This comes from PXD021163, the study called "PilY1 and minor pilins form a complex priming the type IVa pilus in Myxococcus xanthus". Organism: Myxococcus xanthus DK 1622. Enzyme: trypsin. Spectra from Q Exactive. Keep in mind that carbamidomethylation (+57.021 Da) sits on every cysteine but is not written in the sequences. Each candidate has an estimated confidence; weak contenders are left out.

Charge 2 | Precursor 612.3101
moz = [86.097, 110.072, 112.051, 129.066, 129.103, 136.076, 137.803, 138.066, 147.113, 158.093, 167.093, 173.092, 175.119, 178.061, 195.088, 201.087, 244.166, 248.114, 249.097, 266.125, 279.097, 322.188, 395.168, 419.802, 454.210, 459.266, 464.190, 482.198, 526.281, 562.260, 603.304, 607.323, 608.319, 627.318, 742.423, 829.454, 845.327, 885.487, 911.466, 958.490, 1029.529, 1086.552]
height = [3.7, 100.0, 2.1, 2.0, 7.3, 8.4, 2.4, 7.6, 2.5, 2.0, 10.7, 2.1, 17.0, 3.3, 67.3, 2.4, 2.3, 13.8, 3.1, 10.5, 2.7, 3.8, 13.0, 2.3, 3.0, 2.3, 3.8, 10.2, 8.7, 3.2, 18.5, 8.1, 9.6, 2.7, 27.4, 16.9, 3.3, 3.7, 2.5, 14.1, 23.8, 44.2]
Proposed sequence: HGAESPSVAAAAR (confidence 99%)
Molecular formula: C50H82N18O18
Monoisotopic mass: 1222.6054 Da
Bonds covered: 8 of 12
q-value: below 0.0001
Source protein: RND transporter, hydrophobe/amphiphile efflux-1 (HAE1) family (MXAN_2967, Q1D847)
Residues: 1030-1042
Taxon: Myxococcus xanthus
Residues whose order the peaks leave open: P6-V8
Fragment annotation: 175.119 = y1+; 459.266 = y5+; 742.423 = y8+; 829.454 = y9+; 958.490 = y10+; 1029.529 = y11+; 1086.552 = y12+; 195.088 = b2+; 266.125 = b3+; 395.168 = b4+; 482.198 = b5+; 454.210 = b10++; 158.093 = y1-NH3+; 248.114 = b3-H2O+; 464.190 = b5-H2O+; 167.093 = a2+; 603.304 = parent-H2O++; 129.066 = GA internal; 173.092 = AE-CO internal; 201.087 = AE internal; 110.072 = imm H